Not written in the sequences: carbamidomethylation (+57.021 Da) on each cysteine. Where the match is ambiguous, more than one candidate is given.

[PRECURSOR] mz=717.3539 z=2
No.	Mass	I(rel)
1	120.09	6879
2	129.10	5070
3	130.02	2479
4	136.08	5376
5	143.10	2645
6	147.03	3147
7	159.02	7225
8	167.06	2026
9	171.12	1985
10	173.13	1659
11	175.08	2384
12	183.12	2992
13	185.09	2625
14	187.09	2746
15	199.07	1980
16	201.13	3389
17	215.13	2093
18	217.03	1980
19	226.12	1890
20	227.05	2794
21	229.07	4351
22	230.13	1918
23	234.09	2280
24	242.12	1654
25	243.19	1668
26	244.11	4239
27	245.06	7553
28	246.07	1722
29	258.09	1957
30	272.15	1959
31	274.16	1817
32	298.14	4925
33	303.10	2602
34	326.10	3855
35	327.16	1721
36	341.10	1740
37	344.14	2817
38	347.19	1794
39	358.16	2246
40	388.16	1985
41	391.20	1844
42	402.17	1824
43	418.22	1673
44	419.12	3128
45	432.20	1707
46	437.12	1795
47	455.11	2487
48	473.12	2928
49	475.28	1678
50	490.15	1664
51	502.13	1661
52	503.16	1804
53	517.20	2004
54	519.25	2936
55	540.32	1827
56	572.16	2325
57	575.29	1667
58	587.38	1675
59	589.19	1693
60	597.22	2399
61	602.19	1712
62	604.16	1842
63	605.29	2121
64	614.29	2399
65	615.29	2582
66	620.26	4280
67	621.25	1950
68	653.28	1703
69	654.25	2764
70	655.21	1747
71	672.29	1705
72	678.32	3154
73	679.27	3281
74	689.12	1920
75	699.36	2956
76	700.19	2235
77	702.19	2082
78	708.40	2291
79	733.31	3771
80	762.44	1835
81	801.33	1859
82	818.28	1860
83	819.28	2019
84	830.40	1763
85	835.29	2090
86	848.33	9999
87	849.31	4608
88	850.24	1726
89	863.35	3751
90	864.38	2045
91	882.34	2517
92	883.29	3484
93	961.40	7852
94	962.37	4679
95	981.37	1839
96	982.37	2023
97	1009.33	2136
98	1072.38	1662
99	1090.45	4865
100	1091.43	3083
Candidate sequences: {"EDVEIDLTGDLSK": "near certain, 99%"}
Formula: C60H100N14O26
Precursor error: -0.1 ppm
Bond coverage: 10 of 12
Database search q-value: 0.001
Source protein: Rho GDP-dissociation inhibitor 3 (A0A913X887)
Protein positions: 79-91
Measured neutral mass: 1432.693 Da
Order not fixed by the main ion series: E1-D2, G9-D10
Ion assignments: y8 848.33, y9 961.40, b2 245.06, y1-H2O 129.10, y10 1090.45, y9 13C 962.37, y8 13C 849.31, y6 620.26, b3-H2O 326.10, y7 733.31, y1 147.03, y10 13C 1091.43, y5 519.25, b4 473.12, b3 344.14, b2-H2O 227.05, b4-H2O 455.11, precursor-H2O++ 708.40, y2 234.09, a2 or y2-NH3 217.03, y6 13C 621.25, y3 347.19, y6-H2O 602.19, y5-NH3 502.13

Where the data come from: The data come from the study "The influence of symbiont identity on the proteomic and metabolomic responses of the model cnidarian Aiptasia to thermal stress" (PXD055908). Source species: Exaiptasia diaphana. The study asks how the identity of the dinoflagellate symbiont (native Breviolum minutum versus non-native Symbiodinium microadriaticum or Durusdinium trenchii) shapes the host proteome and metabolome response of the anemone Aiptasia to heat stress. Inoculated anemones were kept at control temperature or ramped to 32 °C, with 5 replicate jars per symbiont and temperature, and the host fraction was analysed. Experimental condition: material: host tissue fraction (symbionts removed). The proteins were cleaved with trypsin. Acquisition: HCD on Orbitrap Fusion Lumos. The fragment scans are low resolution (about ±0.5 m/z).